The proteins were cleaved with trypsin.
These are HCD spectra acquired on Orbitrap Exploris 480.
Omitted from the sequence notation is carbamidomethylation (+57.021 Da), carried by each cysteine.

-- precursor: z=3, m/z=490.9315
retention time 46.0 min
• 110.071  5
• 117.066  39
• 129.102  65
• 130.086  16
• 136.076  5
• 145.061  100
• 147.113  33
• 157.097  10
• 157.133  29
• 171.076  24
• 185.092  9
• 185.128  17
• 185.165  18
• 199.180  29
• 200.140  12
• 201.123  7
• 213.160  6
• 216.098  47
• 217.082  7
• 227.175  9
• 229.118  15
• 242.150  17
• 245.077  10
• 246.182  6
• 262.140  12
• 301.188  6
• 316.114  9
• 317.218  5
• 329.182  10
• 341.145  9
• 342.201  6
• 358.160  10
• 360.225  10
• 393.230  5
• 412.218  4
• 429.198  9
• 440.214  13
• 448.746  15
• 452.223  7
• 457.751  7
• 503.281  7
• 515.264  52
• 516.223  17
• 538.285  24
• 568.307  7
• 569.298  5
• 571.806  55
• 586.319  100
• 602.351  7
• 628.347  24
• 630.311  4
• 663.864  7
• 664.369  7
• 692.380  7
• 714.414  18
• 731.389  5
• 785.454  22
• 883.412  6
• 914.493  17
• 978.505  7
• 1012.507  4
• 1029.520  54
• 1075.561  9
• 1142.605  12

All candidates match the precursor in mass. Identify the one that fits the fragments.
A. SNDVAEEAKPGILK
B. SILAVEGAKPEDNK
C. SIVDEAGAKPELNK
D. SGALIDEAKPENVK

D = SGALIDEAKPENVK.

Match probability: 99%
Ions assigned: 145.061 = b2; 586.319 = y5; 129.102 = y1-H2O; 571.806 = y10 2+; 1029.520 = y9; 515.264 = y9 2+; 216.098 = b3; 117.066 = a2; 147.113 = y1; 199.180 = internal LI-CO; 157.133 = internal AL-CO; 628.347 = y11 2+; 785.454 = y7; 714.414 = y6; 242.150 = internal GAL; 914.493 = y8; 185.128 = internal AL; 130.086 = y1-NH3; 448.746 = y8-H2O 2+; 229.118 = internal ID; 440.214 = internal PENV; 1142.605 = y10; 200.140 = internal AK; 245.077 = internal DE; 329.182 = b4; 360.225 = y3; 358.160 = internal IDE; 316.114 = internal DEA; 341.145 = internal PEN; 429.198 = internal IDEA; 227.175 = internal LI; 568.307 = y5-H2O; 457.751 = y8 2+; 664.369 = y12 2+ isotope; 201.123 = internal ID-CO; 663.864 = y12 2+; 692.380 = y13 2+; 217.082 = internal DE-CO; 342.201 = internal LID; 246.182 = y2; 301.188 = a4; 393.230 = y7 2+; 569.298 = y5-NH3